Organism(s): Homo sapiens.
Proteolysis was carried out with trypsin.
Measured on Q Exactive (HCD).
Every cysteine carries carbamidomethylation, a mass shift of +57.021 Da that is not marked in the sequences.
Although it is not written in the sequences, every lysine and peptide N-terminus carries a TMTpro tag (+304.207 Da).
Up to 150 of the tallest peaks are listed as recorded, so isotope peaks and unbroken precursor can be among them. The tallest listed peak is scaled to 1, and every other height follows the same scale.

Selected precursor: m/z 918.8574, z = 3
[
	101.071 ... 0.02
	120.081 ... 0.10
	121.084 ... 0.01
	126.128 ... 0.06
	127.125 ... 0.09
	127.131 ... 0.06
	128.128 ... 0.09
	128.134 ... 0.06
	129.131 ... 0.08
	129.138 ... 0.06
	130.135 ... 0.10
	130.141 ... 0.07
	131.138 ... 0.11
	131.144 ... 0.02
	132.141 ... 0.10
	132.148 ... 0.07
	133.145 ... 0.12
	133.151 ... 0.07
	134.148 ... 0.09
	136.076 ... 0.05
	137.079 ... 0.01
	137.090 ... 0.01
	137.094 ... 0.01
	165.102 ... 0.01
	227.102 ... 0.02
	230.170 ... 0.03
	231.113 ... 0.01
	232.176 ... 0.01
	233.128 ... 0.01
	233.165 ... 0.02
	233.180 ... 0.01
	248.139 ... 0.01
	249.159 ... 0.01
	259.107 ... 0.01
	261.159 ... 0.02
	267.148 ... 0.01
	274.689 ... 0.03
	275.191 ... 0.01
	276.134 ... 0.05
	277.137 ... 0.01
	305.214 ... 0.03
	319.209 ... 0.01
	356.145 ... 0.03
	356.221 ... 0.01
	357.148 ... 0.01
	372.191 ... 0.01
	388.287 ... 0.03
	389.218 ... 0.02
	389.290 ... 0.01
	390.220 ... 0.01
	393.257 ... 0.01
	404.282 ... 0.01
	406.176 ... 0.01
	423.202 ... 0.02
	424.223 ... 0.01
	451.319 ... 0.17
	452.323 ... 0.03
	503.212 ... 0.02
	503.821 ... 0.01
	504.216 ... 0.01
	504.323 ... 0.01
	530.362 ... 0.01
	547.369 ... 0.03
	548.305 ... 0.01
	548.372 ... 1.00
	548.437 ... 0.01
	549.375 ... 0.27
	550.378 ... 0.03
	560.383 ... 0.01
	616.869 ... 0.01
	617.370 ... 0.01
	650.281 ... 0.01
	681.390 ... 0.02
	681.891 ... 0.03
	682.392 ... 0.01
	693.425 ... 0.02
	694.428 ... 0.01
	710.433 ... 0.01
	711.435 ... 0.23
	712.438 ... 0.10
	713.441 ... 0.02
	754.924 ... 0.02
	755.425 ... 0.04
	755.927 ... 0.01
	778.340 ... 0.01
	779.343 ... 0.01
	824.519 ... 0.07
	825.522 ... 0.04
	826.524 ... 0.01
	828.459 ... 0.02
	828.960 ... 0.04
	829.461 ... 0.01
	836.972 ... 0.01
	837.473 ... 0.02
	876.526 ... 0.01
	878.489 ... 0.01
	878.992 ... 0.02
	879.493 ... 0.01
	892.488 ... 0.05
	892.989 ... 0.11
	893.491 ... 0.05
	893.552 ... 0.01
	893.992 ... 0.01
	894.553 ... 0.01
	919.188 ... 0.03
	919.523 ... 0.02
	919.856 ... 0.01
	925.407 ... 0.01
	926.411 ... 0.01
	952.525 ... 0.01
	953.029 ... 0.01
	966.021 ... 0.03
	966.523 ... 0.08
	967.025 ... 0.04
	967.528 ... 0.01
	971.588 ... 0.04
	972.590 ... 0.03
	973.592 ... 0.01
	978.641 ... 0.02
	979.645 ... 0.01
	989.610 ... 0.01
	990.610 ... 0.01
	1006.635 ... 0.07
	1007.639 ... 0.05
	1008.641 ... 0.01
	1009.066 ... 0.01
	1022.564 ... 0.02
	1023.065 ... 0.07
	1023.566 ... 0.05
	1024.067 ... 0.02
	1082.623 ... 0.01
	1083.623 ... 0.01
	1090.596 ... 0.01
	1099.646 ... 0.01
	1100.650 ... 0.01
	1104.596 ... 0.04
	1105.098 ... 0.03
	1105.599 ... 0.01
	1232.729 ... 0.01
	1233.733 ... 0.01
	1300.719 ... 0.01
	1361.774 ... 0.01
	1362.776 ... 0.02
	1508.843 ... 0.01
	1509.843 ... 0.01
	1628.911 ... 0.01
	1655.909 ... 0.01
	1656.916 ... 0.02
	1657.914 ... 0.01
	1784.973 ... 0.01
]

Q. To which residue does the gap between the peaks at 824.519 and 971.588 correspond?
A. Difference 147.069, in line with phenylalanine (F) (residue mass 147.068).

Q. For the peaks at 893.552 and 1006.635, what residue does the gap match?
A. A residue mass of 113.084, that of leucine or isoleucine (L/I), matches the observed gap of 113.083.

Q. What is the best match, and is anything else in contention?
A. VRYGLIPEEFFQFLYPK
Estimated confidence: high, 99%
Not ruled out: n/a

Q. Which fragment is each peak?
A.
| m/z | ion |
|---|---|
| 101.071 | Imm-Q |
| 120.081 | Imm-F |
| 121.084 | Imm-F isotope |
| 126.128 | tag reporter |
| 127.125 | tag reporter |
| 127.131 | tag reporter |
| 128.128 | tag reporter |
| 128.134 | tag reporter |
| 129.131 | tag reporter |
| 129.138 | tag reporter |
| 130.135 | tag reporter |
| 130.141 | tag reporter |
| 131.138 | tag reporter |
| 131.144 | tag reporter |
| 132.141 | tag reporter |
| 132.148 | tag reporter |
| 133.145 | tag reporter |
| 133.151 | tag reporter |
| 134.148 | tag reporter |
| 136.076 | Imm-Y |
| 137.079 | Imm-Y isotope |
| 227.102 | int. PE |
| 233.165 | int. FL-CO |
| 248.139 | int. FQ-CO |
| 261.159 | int. FL |
| 274.689 | y2++ |
| 275.191 | y2++ isotope |
| 276.134 | int. FQ |
| 277.137 | int. FQ isotope |
| 305.214 | tag ion |
| 356.145 | int. PEE |
| 356.221 | y3++ |
| 357.148 | int. PEE isotope |
| 389.218 | int. QFL |
| 390.220 | int. QFL isotope |
| 404.282 | b1+ |
| 423.202 | int. FFQ |
| 424.223 | int. FLY |
| 451.319 | y1+ |
| 452.323 | y1+ isotope |
| 503.212 | int. PEEF |
| 503.821 | b6++ |
| 504.216 | int. PEEF isotope |
| 530.362 | y2-H2O+ |
| 548.372 | y2+ |
| 549.375 | y2+ isotope |
| 550.378 | y2+ 2nd isotope |
| 560.383 | b2+ |
| 616.869 | b8++ |
| 617.370 | b8++ isotope |
| 650.281 | int. PEEFF |
| 681.390 | b9++ |
| 681.891 | b9++ isotope |
| 682.392 | b9++ 2nd isotope |
| 693.425 | y3-H2O+ |
| 694.428 | y3-H2O+ isotope |
| 711.435 | y3+ |
| 712.438 | y3+ isotope |
| 713.441 | y3+ 2nd isotope |
| 754.924 | b10++ |
| 755.425 | b10++ isotope |
| 755.927 | b10++ 2nd isotope |
| 778.340 | int. PEEFFQ |
| 779.343 | int. PEEFFQ isotope |
| 824.519 | y4+ |
| 825.522 | y4+ isotope |
| 826.524 | y4+ 2nd isotope |
| 828.459 | b11++ |
| 828.960 | b11++ isotope |
| 829.461 | b11++ 2nd isotope |
| 876.526 | b5-NH3+ |
| 892.488 | b12++ |
| 893.552 | b5+ |
| 894.553 | b5+ isotope |
| 966.021 | b13++ |
| 971.588 | y5+ |
| 972.590 | y5+ isotope |
| 973.592 | y5+ 2nd isotope |
| 978.641 | a6+ |
| 979.645 | a6+ isotope |
| 989.610 | b6-NH3+ |
| 990.610 | b6-NH3+ isotope |
| 1006.635 | b6+ |
| 1007.639 | b6+ isotope |
| 1008.641 | b6+ 2nd isotope |
| 1022.564 | b14++ |
| 1082.623 | y6-NH3+ |
| 1083.623 | y6-NH3+ isotope |
| 1099.646 | y6+ |
| 1100.650 | y6+ isotope |
| 1232.729 | b8+ |
| 1233.733 | b8+ isotope |
| 1361.774 | b9+ |
| 1362.776 | b9+ isotope |
| 1508.843 | b10+ |
| 1509.843 | b10+ isotope |
| 1655.909 | b11+ |
| 1656.916 | b11+ isotope |
| 1657.914 | b11+ 2nd isotope |

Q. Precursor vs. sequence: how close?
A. The error is +2.2 ppm relative to the theoretical m/z of 918.8553.

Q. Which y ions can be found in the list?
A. y1, y2, y3, y4, y5 and y6.

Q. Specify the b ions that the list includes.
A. b1, b2, b5, b6, b8, b9, b10, b11, b12, b13 and b14.